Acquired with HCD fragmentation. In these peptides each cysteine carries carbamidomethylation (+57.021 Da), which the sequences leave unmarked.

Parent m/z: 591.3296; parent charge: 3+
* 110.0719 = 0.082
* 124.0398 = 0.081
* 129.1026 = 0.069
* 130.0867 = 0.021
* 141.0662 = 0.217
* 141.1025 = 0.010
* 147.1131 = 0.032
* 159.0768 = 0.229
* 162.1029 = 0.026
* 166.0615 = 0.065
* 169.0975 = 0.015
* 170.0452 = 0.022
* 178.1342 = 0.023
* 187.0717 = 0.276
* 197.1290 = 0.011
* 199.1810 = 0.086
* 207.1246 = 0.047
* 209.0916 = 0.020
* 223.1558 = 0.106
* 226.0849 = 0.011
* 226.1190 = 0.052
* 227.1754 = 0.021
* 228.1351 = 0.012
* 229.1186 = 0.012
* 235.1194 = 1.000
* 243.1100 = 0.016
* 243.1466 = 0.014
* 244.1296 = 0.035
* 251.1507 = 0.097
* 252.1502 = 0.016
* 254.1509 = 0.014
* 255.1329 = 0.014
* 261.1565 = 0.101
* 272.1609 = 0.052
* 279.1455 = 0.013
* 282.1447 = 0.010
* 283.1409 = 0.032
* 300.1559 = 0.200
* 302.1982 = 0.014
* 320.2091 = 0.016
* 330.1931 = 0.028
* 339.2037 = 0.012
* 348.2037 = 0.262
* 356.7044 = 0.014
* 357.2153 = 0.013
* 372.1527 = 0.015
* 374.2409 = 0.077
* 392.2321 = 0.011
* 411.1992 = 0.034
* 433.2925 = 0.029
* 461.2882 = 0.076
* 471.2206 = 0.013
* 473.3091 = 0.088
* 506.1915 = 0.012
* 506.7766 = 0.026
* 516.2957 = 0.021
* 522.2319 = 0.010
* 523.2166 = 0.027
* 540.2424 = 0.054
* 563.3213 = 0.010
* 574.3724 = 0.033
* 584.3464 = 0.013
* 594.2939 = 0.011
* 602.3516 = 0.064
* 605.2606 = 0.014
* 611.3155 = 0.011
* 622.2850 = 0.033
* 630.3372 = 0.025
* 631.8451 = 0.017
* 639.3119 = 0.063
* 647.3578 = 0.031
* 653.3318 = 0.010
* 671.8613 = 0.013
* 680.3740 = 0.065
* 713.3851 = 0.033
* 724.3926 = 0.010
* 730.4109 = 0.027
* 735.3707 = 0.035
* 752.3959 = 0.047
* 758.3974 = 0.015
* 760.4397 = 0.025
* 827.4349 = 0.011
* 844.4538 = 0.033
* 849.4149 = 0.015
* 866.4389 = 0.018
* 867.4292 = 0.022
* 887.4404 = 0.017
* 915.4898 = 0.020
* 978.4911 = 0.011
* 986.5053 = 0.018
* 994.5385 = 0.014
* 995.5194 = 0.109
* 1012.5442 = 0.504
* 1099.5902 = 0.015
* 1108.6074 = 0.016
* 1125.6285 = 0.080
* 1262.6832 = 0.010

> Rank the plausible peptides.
{"GEIIPHIPANQEVLNK": 0.99}

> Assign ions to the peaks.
[(110.07, "imm. H"), (129.10, "y(1)-H2O"), (130.09, "y(1)-NH3"), (141.10, "internal-PA-CO"), (147.11, "y(1)"), (159.08, "a(2)"), (169.10, "internal-PA"), (187.07, "b(2)"), (199.18, "internal-II-CO"), (207.12, "internal-PH-CO"), (223.16, "internal-HI-CO"), (227.18, "internal-II"), (228.14, "internal-LN"), (229.12, "internal-EV"), (235.12, "internal-PH"), (243.11, "internal-NQ"), (243.15, "y(2)-H2O"), (244.13, "y(2)-NH3"), (251.15, "internal-HI"), (261.16, "y(2)"), (272.16, "a(3)"), (282.14, "b(3)-H2O"), (283.14, "internal-PAN"), (300.16, "b(3)"), (348.20, "internal-IPH"), (356.70, "y(6)-H2O++"), (357.22, "y(3)-NH3"), (372.15, "internal-NQE"), (374.24, "y(3)"), (411.20, "internal-PANQ"), (461.29, "internal-IIPH"), (471.22, "internal-NQEV"), (473.31, "y(4)"), (506.78, "y(9)++"), (516.30, "internal-PHIPA"), (540.24, "internal-PANQE"), (563.32, "y(10)++"), (584.35, "y(5)-H2O"), (602.35, "y(5)"), (630.34, "internal-PHIPAN"), (631.85, "y(11)++"), (639.31, "internal-PANQEV"), (647.36, "b(6)"), (671.86, "y(12)-NH3++"), (680.37, "y(12)++"), (713.39, "y(6)-NH3"), (730.41, "y(6)"), (760.44, "b(7)"), (827.43, "y(7)-NH3"), (844.45, "y(7)"), (915.49, "y(8)"), (994.54, "y(9)-H2O"), (995.52, "y(9)-NH3"), (1012.54, "y(9)"), (1108.61, "y(10)-NH3"), (1125.63, "y(10)"), (1262.68, "y(11)")]

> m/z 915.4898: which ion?
The peak at m/z 915.4898 comes from y(8), that is, the last 8 residues (ANQEVLNK), charge 1+.

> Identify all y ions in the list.
y1, y2, y3, y4, y5, y6, y7, y8, y9, y10, y11 and y12.

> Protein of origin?
Adenylosuccinate synthetase isozyme 2 (ADSS2, P30520), residues 382 to 397.